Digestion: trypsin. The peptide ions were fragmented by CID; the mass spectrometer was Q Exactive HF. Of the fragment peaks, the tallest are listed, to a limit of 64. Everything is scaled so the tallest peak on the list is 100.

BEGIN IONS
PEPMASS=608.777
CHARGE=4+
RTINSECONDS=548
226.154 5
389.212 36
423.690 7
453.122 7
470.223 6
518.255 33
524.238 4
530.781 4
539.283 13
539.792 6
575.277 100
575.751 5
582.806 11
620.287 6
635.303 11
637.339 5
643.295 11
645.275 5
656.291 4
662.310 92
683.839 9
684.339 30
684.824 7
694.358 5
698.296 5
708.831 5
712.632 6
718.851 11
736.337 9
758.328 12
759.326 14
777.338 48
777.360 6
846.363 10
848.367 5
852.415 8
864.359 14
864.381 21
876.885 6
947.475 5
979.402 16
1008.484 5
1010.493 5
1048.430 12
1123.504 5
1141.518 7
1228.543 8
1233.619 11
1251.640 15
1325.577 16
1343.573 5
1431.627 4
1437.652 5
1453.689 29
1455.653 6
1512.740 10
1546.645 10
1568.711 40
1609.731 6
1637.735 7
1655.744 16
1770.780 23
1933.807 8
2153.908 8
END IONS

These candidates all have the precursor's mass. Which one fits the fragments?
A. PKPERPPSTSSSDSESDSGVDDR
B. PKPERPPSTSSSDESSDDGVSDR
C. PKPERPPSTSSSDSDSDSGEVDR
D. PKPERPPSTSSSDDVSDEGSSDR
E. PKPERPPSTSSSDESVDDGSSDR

C
b and y ions matched to peaks: 8 for A, 6 for B, 16 for C, 6 for D and 6 for E.

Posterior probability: 0.99
Labelled peaks: 226.154: b2, 389.212: y3, 423.690: y8-18^2, 470.223: internal-PPSTS, 518.255: y4, 530.781: b10-17^2, 539.283: b10^2, 575.277: y5, 582.806: b11^2, 645.275: y6-17, 662.310: y6, 683.839: b13^2, 759.326: y7-18, 777.338: y7, 846.363: y8-18, 864.359: y8, 876.885: b17-18^2, 979.402: y9, 1048.430: y10-18, 1233.619: b12-18, 1251.640: b12, 1453.689: b14, 1568.711: b15, 1637.735: b16-18, 1655.744: b16, 1770.780: b17